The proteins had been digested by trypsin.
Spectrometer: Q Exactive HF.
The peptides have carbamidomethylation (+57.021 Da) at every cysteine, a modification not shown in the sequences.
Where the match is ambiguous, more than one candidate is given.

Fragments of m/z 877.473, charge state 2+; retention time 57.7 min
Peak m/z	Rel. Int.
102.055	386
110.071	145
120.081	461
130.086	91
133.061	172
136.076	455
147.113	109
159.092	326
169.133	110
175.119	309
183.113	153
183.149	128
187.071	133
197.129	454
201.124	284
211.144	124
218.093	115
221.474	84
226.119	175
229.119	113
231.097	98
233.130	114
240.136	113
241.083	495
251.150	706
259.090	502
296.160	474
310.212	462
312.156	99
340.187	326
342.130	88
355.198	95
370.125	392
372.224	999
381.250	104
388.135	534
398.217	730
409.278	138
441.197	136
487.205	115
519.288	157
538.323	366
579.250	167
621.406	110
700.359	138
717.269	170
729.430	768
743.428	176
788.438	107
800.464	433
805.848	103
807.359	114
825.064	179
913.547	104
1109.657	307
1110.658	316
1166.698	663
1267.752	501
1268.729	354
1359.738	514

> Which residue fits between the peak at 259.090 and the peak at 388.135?
Observed difference: 129.045. Matching residue: glutamate (E). Residue mass: 129.043.

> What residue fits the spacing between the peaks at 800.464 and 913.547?
A residue mass of 113.084, that of leucine or isoleucine (L/I), matches the observed gap of 113.083.

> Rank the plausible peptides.
EEEVTGPVIAPLFPQK (secure)

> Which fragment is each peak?
102.055: a1 | 120.081: imm. F | 130.086: y1-17 | 147.113: y1 | 169.133: internal PV-28 | 183.113: internal VT-18 | 183.149: internal PL-28 | 197.129: internal PV | 201.124: internal VT | 211.144: internal PL | 226.119: internal PQ | 229.119: internal EV | 231.097: a2 | 241.083: b2-18 | 259.090: b2 | 310.212: internal PVI | 355.198: y3-17 | 370.125: b3-18 | 372.224: y3 | 381.250: internal PVIA | 388.135: b3 | 487.205: b4 | 519.288: y4 | 729.430: y6 | 800.464: y7 | 913.547: y8 | 1109.657: y10 | 1110.658: y10 isotope | 1166.698: y11 | 1267.752: y12

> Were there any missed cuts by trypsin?
Missed cleavages: none.

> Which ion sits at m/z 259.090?
The identity of the m/z 259.090 peak is b2: the first 2 residues (EE), charge 1+.

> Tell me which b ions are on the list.
b2, b3 and b4.